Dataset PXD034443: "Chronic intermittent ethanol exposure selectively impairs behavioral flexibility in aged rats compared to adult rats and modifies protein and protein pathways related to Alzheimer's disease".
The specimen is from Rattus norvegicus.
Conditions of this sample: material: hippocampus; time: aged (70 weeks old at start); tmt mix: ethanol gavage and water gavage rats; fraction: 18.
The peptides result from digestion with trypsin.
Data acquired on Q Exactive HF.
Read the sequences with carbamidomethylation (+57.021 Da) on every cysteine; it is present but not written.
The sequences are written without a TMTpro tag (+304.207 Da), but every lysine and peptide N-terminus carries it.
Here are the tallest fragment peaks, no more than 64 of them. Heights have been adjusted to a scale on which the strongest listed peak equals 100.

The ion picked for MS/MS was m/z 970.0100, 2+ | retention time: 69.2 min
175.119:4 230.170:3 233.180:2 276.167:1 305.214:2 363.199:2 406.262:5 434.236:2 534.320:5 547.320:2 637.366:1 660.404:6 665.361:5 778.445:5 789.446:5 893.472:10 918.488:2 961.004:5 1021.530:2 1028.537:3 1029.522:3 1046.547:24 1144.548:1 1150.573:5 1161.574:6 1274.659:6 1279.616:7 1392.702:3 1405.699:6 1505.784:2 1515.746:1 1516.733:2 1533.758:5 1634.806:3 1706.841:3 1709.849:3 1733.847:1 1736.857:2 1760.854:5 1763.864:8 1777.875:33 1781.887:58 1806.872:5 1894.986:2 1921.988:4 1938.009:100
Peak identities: 175.119 -> y1 | 276.167 -> y2 | 363.199 -> y3 | 434.236 -> y4 | 547.320 -> y5 | 660.404 -> y6 | 789.446 -> y7 | 918.488 -> y8 | 1046.547 -> y9 | 1161.574 -> y10 | 1274.659 -> y11 | 1405.699 -> y12 | 1533.758 -> y13 | 406.262 -> b1 | 534.320 -> b2 | 665.361 -> b3 | 778.445 -> b4 | 893.472 -> b5 | 1021.530 -> b6 | 1150.573 -> b7 | 1279.616 -> b8 | 1392.702 -> b9 | 1505.784 -> b10 | 1028.537 -> y9-H2O | 1029.522 -> y9-NH3 | 1144.548 -> y10-NH3 | 1515.746 -> y13-H2O | 1516.733 -> y13-NH3 | 637.366 -> a3 | 961.004 -> prec-H2O(2+) | 305.214 -> cleaved tag
Sequence: TQMLDQEELLASTR, 0.99
Mods: only the fixed ones | Formula: C75[13C]7H140N20[15N]2O29S | Intensity explained: 37% | Protein match: Kinesin-1 heavy chain (Kif5b, Q2PQA9) | Stretches of unproven order: none